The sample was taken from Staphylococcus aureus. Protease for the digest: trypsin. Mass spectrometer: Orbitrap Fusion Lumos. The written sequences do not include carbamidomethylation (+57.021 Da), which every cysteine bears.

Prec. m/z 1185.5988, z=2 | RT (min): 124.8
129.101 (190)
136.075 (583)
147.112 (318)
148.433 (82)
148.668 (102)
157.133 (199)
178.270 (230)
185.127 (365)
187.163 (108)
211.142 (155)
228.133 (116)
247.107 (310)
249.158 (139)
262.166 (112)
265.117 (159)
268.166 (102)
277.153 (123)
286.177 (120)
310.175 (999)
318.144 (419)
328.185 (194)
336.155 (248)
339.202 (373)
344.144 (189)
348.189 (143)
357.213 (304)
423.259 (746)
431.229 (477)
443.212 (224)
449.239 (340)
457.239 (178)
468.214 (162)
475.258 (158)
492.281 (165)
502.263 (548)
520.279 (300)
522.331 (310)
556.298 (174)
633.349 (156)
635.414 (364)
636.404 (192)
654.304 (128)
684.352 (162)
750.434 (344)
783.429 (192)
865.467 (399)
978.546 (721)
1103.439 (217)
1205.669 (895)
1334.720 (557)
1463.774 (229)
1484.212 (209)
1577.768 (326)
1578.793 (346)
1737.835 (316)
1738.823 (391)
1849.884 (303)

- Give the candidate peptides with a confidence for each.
  - ALYTALCNEEGGIIDDLVIYK [firm, 99%]

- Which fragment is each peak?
  147.112 → y1
310.175 → y2
423.259 → y3
522.331 → y4
635.414 → y5
750.434 → y6
865.467 → y7
978.546 → y8
1205.669 → y11
1334.720 → y12
1463.774 → y13
1737.835 → y15
185.127 → b2
348.189 → b3
449.239 → b4
520.279 → b5
633.349 → b6
129.101 → y1-18
431.229 → b4-18
502.263 → b5-18
157.133 → a2
492.281 → a5
228.133 → int(GGI)
247.107 → int(YT-18)
249.158 → int(LY-28)
265.117 → int(YT)
268.166 → int(TAL-18)
277.153 → int(LY)
286.177 → int(TAL)
318.144 → int(YTA-18)
328.185 → int(DLV)
336.155 → int(YTA)
344.144 → int(IDD)
443.212 → int(DDLV)
136.075 → imm(Y)

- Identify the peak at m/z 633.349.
  For m/z 633.349, the assignment is b6: the first 6 residues (ALYTAL), charge 1+.

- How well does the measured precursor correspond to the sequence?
  The error is +0.2 ppm relative to the theoretical m/z of 1185.5985.

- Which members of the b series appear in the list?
  b2, b3, b4, b5 and b6.